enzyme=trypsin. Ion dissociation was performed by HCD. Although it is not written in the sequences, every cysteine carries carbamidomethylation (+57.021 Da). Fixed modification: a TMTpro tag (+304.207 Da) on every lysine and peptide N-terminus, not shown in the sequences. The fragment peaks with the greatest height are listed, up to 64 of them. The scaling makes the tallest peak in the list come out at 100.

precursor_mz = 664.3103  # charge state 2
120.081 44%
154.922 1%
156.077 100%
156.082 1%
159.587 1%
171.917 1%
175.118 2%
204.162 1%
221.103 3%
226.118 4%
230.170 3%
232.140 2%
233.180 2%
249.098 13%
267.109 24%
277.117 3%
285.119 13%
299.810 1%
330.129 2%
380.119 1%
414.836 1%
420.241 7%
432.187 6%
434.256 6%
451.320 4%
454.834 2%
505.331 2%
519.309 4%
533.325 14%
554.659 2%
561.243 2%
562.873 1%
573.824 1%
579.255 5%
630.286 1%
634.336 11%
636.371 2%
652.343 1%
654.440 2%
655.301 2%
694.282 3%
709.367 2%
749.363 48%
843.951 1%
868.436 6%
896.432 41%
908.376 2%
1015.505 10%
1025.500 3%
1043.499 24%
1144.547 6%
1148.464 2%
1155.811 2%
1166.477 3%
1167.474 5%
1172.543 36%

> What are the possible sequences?
DVDDFFEH (confidence 0.99)

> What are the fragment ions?
120.081 [imm F]; 156.077 [y1]; 267.109 [y2-H2O]; 277.117 [FE internal]; 285.119 [y2]; 330.129 [VDD internal]; 420.241 [b1]; 432.187 [y3]; 519.309 [b2]; 561.243 [y4-H2O]; 579.255 [y4]; 634.336 [b3]; 655.301 [precursor-H2O++]; 694.282 [y5]; 749.363 [b4]; 868.436 [a5]; 896.432 [b5]; 908.376 [y7]; 1015.505 [a6]; 1043.499 [b6]; 1144.547 [a7]; 1172.543 [b7]

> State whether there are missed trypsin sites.
Zero.

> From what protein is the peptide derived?
Sorting nexin-6 (Snx6, Q6P8X1), residues 205 to 212.